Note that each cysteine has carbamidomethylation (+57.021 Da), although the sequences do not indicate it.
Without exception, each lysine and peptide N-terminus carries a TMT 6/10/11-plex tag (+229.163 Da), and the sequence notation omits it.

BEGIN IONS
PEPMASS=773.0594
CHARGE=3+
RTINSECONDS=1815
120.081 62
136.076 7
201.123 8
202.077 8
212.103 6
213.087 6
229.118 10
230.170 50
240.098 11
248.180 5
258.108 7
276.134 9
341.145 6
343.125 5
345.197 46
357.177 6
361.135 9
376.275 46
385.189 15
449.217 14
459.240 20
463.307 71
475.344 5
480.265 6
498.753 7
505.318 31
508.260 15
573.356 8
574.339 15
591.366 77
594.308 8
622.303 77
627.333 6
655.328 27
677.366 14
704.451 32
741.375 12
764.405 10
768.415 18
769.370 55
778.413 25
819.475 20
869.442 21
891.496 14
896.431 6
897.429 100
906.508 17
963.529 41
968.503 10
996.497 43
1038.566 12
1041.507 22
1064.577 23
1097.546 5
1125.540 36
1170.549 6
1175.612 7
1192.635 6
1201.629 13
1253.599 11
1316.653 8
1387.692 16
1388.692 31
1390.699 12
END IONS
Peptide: N(deam)NYFQVEQTGSDIQSK (confidence 90%); NN(deam)YFQVEQTGSDIQSK (confidence 10%)
The peaks do not settle the modification site.
Precursor error: -3.3 ppm
Observed mass: 2316.156 Da
Identified fragments (first sequence): 376.275 = y1, 463.307 = y2, 591.366 = y3, 704.451 = y4, 819.475 = y5, 906.508 = y6, 963.529 = y7, 1064.577 = y8, 1192.635 = y9, 345.197 = b1, 459.240 = b2, 622.303 = b3, 769.370 = b4, 897.429 = b5, 996.497 = b6, 1125.540 = b7, 1253.599 = b8, 573.356 = y3-H2O, 574.339 = y3-NH3, 1175.612 = y9-NH3, 594.308 = a3, 741.375 = a4, 968.503 = a6, 1097.546 = a7, 201.123 = VE-CO internal, 229.118 = VE internal, 240.098 = EQ-H2O internal, 258.108 = EQ internal, 276.134 = FQ internal, 357.177 = QVE internal, 361.135 = TGSD internal, 120.081 = imm. F, 136.076 = imm. Y, 230.170 = whole tag

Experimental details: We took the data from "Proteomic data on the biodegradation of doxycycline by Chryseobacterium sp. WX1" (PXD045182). The sample is from Chryseobacterium sp. P567. Conditions of this sample: strain: WX1; material: cells; time: 24 h; medium: doxycycline degradation medium. Cleaved with trypsin. Spectra were recorded on Orbitrap Exploris 480 using HCD fragmentation.